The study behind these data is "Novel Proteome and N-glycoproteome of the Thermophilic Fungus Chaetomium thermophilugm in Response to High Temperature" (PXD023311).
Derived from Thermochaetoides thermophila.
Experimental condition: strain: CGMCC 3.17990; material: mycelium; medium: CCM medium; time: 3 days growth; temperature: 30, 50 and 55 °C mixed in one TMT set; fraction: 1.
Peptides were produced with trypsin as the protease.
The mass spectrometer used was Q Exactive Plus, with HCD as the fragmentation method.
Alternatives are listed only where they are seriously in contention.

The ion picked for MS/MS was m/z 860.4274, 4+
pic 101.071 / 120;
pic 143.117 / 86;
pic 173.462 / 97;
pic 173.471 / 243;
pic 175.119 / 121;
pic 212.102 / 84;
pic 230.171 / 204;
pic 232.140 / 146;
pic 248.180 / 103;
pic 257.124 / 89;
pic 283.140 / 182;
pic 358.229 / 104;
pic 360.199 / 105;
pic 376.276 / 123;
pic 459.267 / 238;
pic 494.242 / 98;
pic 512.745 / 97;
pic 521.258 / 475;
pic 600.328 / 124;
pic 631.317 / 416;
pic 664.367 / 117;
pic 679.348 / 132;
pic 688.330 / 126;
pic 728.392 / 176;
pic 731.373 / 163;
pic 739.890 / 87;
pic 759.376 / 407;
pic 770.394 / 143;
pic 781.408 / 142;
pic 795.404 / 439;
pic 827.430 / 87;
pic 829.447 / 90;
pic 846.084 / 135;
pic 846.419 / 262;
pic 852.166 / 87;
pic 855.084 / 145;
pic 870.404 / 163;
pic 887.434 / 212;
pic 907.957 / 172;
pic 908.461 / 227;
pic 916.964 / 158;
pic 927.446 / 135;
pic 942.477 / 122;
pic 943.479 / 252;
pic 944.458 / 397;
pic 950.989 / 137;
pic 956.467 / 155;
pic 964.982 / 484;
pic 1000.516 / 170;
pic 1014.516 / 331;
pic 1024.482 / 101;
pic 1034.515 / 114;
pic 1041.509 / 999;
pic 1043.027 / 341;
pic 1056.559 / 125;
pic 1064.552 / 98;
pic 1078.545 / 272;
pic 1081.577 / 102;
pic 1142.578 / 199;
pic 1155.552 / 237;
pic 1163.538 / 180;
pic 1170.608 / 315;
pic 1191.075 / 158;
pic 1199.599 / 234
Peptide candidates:
1. [+229.1629]-QNQQTNLNPH[+57.0215]QPQNVGAQNPGQQGDVQGR (prob. 0.75)
Observed mass: 3437.680 Da
Labelled peaks:
y10	1041.509
b14^2+	964.982
y10^2+	521.258
b11^2+	795.404
y6	631.317
y7	759.376
y9	944.458
b16^2+	1043.027
b15^2+	1014.516
b8	1170.608
b17^2+	1078.545
b6	943.479
y4	459.267
y11	1155.552
b19^2+	1199.599
b13^2+ M+1	908.461
y8	887.434
cleaved tag	230.171
b18^2+	1142.578
internal-PGQ	283.140
b4	728.392
b13^2+	907.957
b10^2+	731.373
y8-17	870.404
b19-17^2+	1191.075
b14-17^2+	956.467
y2	232.140
b7	1056.559
b3	600.328
y1	175.119
imm. Q	101.071
b16-17^2+	1034.515
y3	360.199
b1	358.229
y10-17	1024.482
y10-17^2+	512.745
internal-QQ	257.124
internal-NP	212.102